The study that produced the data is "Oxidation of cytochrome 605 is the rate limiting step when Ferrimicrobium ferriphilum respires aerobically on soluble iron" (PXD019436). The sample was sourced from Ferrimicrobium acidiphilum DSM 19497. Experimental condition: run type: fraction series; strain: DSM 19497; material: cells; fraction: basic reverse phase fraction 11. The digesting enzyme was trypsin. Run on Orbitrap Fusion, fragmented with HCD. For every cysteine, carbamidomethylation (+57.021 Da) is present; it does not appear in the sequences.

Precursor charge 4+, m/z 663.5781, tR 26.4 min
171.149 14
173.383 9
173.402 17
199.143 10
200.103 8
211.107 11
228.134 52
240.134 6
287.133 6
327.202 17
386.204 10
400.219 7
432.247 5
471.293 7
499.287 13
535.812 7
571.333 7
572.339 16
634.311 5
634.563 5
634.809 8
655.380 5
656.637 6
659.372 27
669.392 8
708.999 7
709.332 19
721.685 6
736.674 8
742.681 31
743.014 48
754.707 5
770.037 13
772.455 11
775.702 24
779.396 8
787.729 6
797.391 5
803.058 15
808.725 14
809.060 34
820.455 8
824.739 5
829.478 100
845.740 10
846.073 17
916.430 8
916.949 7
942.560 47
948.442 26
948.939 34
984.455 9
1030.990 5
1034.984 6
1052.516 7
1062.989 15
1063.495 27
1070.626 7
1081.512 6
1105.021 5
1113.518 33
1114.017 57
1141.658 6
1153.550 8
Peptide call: VQVVTGTAPHGQGHETSWSM(ox)IVADK
Match confidence: 90%
PTMs: oxidation on M20
Calculated monoisotopic mass: 2650.2809 Da
Share of listed intensity explained: 48%
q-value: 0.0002
Protein: Carbon monoxide dehydrogenase large chain (cutL1, A0A0D8FW69)
Species: Ferrimicrobium acidiphilum
Assignments:
432.247  y4
779.396  y7
1052.516  y9
1153.550  y10
948.442  y17++
1062.989  y20++
708.999  y20+++
1113.518  y21++
742.681  y21+++
775.702  y22+++
808.725  y23+++
228.134  b2
327.202  b3
797.391  b23+++
1030.990  y20-CH4SO++
1081.512  y21-CH4SO++
211.107  b2-NH3
743.014  y21+++ M+1
809.060  y23+++ M+1
948.939  y17++ M+1
1063.495  y20++ M+1
1114.017  y21++ M+1
Probably co-isolated: VSAQLGLSPQTVK (2+), giving b4 386.204, b5 499.287, y5 572.339, y6 659.372, b7 669.392, y7 772.455, y8 829.478, y9 942.560, y10 1070.626, y11 1141.658